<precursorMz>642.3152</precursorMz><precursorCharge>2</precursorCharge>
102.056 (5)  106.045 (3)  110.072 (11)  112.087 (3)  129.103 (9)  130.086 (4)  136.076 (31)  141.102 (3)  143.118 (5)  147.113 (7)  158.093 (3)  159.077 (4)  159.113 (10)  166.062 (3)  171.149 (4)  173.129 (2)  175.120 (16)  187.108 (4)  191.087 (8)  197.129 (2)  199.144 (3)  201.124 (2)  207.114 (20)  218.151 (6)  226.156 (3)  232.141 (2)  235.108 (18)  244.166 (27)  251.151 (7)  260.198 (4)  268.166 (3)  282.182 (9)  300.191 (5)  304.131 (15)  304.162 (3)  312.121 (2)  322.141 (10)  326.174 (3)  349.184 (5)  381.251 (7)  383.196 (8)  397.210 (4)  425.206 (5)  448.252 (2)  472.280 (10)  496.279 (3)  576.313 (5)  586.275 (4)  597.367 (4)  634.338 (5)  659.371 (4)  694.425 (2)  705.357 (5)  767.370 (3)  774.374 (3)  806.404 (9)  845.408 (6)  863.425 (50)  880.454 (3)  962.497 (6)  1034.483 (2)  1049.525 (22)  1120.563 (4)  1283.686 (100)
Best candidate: YASVGTEQVSSR - high
Chemical formula: C53H86N16O21
Precursor error: +0.4 ppm
Bond coverage: 10 of 11
Taxon: Streptomyces rimosus
Observed mass: 1282.616 Da
Stretches of unproven order: none
Ions assigned: 175.120: y1 | 349.184: y3 | 448.252: y4 | 576.313: y5 | 705.357: y6 | 806.404: y7 | 863.425: y8 | 962.497: y9 | 1049.525: y10 | 1120.563: y11 | 235.108: b2 | 322.141: b3 | 158.093: y1-17 | 845.408: y8-18 | 304.131: b3-18 | 207.114: a2 | 159.077: int(AS) | 159.113: int(SV-28) | 187.108: int(SV) | 102.056: imm E | 112.087: imm R-17 | 136.076: imm Y

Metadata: Organism(s): Streptomyces rimosus subsp. rimosus. Experimental condition: material: cells. Peptides were produced with trypsin as the protease. What were the spectra measured on? Q Exactive HF. Charge deconvolution was applied to those fragments whose charge was readable.